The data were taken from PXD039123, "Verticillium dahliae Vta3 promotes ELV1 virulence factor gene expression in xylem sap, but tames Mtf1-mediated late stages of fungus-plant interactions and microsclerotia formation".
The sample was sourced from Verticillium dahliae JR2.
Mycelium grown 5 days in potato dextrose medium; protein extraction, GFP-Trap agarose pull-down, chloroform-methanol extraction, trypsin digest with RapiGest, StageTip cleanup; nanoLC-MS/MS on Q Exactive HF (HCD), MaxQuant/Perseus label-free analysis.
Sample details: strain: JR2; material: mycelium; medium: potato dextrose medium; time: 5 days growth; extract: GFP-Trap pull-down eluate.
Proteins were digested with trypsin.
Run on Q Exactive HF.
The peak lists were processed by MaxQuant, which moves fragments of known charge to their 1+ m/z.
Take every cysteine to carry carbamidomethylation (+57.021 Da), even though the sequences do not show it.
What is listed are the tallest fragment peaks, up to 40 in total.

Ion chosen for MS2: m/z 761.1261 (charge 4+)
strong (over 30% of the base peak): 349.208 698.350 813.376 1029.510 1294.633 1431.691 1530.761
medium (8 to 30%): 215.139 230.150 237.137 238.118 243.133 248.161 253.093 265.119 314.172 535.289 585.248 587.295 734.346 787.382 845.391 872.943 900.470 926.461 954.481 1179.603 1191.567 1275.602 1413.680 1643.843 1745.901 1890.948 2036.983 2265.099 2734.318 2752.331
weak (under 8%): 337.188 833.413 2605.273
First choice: no reliable match
Precursor neutral mass: 3040.475 Da